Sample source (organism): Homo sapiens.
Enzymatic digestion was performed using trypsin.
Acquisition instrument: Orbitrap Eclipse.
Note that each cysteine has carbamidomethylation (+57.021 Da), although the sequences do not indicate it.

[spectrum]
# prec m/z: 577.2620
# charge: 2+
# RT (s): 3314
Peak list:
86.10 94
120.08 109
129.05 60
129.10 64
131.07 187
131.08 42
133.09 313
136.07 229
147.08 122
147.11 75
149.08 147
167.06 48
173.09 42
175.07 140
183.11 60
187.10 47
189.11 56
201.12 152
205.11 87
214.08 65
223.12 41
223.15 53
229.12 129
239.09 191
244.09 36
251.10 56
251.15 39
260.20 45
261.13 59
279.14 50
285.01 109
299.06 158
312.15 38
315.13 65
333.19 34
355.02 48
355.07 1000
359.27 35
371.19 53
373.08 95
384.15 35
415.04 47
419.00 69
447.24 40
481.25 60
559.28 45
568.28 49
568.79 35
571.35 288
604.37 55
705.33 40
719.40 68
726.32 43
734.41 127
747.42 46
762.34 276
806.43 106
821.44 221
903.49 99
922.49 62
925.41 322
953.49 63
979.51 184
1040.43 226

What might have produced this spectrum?
LDYGEENWK - 0.99

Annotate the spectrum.
L/I immonium = 86.10; y1-18 = 129.10; Y immonium = 136.07; y1 = 147.11; a2 = 201.12; b2 = 229.12; y2 = 333.19; y3 = 447.24; y5 = 705.33; y6 = 762.34; y7 = 925.41; y8 = 1040.43

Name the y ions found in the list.
y1, y2, y3, y5, y6, y7 and y8.

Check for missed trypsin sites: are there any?
No missed cleavages.

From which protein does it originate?
Leucine--tRNA ligase, cytoplasmic (LARS1, Q9P2J5), residues 532 to 540.